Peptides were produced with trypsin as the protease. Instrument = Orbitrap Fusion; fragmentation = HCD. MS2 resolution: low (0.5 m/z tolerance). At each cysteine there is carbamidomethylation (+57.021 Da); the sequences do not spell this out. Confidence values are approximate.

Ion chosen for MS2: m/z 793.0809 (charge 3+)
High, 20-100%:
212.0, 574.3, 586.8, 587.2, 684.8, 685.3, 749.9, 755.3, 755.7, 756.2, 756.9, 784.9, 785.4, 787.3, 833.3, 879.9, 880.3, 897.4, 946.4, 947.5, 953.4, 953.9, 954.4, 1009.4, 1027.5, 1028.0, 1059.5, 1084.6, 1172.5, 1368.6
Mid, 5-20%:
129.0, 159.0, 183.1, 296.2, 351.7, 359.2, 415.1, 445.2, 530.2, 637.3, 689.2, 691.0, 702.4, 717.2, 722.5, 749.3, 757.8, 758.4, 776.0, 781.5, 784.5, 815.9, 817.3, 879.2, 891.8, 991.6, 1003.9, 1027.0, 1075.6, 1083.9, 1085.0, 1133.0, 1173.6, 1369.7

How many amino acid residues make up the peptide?
Residues: 20.

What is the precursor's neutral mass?
Take the m/z, subtract 1.00728, multiply what remains by 3, and you get 2376.221 Da.

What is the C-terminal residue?
Arginine, i.e. R.

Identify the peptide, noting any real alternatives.
IPNFFENFPVILEDKEGNVR
Confidence: confident
Other possibilities: none

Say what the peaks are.
ion	m/z
y4	445.2
y5	574.3
y6	702.4
y6^2+	351.7
y7	817.3
y8	946.4
y9	1059.5
y9^2+	530.2
y10	1172.5
y10^2+	586.8
y12	1368.6
y12^2+	684.8
y13^2+	758.4
y14^2+	815.9
y15^2+	880.3
y16^2+	953.9
y17^2+	1027.5
y18^2+	1083.9
y19^2+	1133.0
y19^3+	755.7
b8	1009.4
a2	183.1
precursor-H2O^3+	787.3
y8 isotope	947.5
y10 isotope	1173.6
y12 isotope	1369.7

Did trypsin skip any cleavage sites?
Count: 1. Location: after K15.

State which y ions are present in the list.
y4, y5, y6, y7, y8, y9, y10, y12, y13, y14, y15, y16, y17, y18 and y19.

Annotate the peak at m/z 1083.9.
m/z: 1083.9 | Ion: y18^2+ | Description: the last 18 residues (NFFENFPVILEDKEGNVR), charge 2+

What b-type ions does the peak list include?
b8.